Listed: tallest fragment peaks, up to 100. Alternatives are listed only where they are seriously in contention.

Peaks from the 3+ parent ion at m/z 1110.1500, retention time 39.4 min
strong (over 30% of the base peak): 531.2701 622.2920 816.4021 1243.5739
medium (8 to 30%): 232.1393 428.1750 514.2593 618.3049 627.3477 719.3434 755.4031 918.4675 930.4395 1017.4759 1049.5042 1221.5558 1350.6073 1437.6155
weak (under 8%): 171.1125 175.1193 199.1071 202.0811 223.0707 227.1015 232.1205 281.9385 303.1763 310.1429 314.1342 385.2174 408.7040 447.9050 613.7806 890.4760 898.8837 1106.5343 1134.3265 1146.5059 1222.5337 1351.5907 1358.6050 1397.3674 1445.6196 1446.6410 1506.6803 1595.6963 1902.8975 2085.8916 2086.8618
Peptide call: RVEELQYMGDESSANSSSDPESNPTSPMAGR - 99%
Elemental formula: C133H210N40O56S2 | Precursor mass error: +0.8 ppm | Source protein: La-related protein 6 (LARP6, Q9BRS8) | Location: 323-353 | Precursor neutral mass: 3327.428 Da
Peak labels: y1+ 175.1193, y2+ 232.1393, y3+ 303.1763, y5+ 531.2701, y6+ 618.3049, y7+ 719.3434, y8+ 816.4021, y8++ 408.7040, y9+ 930.4395, y10+ 1017.4759, y11+ 1146.5059, y12+ 1243.5739, y12++ 622.2920, y13+ 1358.6050, y14+ 1445.6196, b3+ 385.2174, b4+ 514.2593, b5+ 627.3477, b6+ 755.4031, b7+ 918.4675, b8+ 1049.5042, b9+ 1106.5343, b10+ 1221.5558, b11+ 1350.6073, b12+ 1437.6155, b14+ 1595.6963, b16++ 898.8837, b19+ 2085.8916, y12-NH3++ 613.7806, b13-H2O+ 1506.6803, a7+ 890.4760, PT-CO internal 171.1125, PT internal 199.1071, NS internal 202.0811, PE internal 227.1015, PES internal 314.1342, PESN internal 428.1750

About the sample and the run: Derived from Homo sapiens. Proteolysis: trypsin. Spectra were acquired by HCD fragmentation.